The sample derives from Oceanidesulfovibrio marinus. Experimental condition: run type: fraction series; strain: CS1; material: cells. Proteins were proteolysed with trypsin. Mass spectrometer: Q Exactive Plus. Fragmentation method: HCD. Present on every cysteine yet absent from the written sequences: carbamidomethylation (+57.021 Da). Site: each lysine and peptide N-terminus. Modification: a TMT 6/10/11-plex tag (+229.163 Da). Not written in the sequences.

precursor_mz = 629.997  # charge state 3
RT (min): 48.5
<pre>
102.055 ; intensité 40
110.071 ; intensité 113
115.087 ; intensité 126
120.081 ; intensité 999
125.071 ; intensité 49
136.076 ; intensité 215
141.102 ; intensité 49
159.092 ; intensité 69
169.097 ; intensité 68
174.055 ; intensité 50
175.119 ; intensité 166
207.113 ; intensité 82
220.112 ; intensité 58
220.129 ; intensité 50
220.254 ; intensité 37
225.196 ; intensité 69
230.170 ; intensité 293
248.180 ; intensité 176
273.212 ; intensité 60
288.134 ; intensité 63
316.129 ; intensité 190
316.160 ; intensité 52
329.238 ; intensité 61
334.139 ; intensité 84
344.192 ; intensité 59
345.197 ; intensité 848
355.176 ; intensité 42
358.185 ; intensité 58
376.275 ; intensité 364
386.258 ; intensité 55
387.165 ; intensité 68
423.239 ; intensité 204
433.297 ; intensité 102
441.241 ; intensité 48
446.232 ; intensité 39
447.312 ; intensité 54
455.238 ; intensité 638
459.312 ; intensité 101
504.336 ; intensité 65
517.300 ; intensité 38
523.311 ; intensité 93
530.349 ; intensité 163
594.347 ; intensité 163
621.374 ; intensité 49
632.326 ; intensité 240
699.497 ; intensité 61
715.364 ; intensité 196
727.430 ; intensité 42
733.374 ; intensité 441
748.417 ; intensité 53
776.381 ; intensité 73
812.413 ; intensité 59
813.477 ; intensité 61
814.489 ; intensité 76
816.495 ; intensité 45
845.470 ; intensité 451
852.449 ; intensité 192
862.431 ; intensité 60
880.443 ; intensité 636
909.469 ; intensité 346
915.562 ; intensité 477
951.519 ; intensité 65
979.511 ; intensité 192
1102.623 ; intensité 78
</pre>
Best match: VGMDTFVPW[Dioxidation]AM[Oxidation]K
Confidence: fairly high, 90%
Monoisotopic mass: 1886.9676 Da | Protein's organism: Oceanidesulfovibrio marinus | Measured neutral mass: 1886.969 Da | Residues the ladder does not order: none
Fragment matches: 376.275 = y1 | 523.311 = y2 | 594.347 = y3 | 812.413 = y4 | 909.469 = y5 | 455.238 = y5(2+) | 329.238 = b1 | 386.258 = b2 | 517.300 = b3 | 632.326 = b4 | 733.374 = b5 | 880.443 = b6 | 979.511 = b7 | 459.312 = y2-64 | 530.349 = y3-64 | 748.417 = y4-64 | 845.470 = y5-64 | 423.239 = y5-64(2+) | 715.364 = b5-18 | 862.431 = b6-18 | 852.449 = a6 | 951.519 = a7 | 288.134 = int. PW[Dioxidation]-28 | 316.129 = int. PW[Dioxidation] | 387.165 = int. PW[Dioxidation]A | 120.081 = imm(F) | 159.092 = imm(W) | 230.170 = cleaved tag